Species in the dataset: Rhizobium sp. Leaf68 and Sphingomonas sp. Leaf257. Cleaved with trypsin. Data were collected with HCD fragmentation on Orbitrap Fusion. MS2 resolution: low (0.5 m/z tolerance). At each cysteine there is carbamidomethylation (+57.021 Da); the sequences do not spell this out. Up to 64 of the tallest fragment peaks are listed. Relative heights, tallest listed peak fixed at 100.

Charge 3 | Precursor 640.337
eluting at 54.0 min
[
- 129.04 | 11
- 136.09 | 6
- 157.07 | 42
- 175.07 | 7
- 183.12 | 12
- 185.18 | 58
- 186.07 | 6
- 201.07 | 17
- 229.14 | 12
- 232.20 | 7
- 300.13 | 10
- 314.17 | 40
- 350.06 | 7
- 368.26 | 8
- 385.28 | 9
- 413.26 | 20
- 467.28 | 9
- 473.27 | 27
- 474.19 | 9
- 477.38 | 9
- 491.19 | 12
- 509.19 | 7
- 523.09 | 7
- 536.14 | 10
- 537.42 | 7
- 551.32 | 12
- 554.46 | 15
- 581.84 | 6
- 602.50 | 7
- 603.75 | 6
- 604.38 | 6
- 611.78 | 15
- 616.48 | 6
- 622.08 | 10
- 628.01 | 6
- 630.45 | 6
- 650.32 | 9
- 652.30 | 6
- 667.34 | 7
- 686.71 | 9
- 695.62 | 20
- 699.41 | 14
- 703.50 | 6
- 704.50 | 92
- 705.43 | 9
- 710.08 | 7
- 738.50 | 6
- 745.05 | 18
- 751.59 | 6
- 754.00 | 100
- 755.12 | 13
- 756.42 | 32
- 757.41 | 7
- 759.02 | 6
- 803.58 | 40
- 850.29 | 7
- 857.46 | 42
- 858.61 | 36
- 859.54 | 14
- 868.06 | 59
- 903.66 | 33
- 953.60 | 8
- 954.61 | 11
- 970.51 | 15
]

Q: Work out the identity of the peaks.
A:
m/z 175.07: y1+ +R
m/z 232.20: y2+ +G
m/z 473.27: y5+ +GAI
m/z 699.41: y7+ +PE
m/z 756.42: y8+ +G
m/z 857.46: y9+ +T
m/z 970.51: y10+ +L
m/z 554.46: y11++ +H
m/z 611.78: y12++ +D
m/z 704.50: y14++ +GQ
m/z 754.00: y15++ +V
m/z 803.58: y16++ +V
m/z 536.14: y16+++
m/z 868.06: y17++ +E
m/z 903.66: y18++ +A
m/z 185.18: b2+ +LA
m/z 314.17: b3+ +E
m/z 413.26: b4+ +V
m/z 738.50: y8-H2O+
m/z 745.05: y15-H2O++
m/z 551.32: b6-H2O+
m/z 650.32: b13-H2O++
m/z 385.28: a4+
m/z 157.07: a2+ or y1-H2O+
m/z 474.19: y5+ isotope
m/z 757.41: y8+ isotope

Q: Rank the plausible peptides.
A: LAEVVGQDHLTGPEGAIGR
Assignment confidence: 99%

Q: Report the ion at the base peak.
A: At m/z 754.00 the ion is y15++, which denotes the last 15 residues (VGQDHLTGPEGAIGR), charge 2+.

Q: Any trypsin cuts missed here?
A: Missed sites: 0.

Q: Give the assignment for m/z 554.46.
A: The identity of the m/z 554.46 peak is y11++: the last 11 residues (HLTGPEGAIGR), charge 2+.

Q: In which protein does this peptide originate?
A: Replication-associated recombination protein A (N4G62_00960, A0ABU5LKZ4, Sphingomonas sanguinis), residues 32 to 50.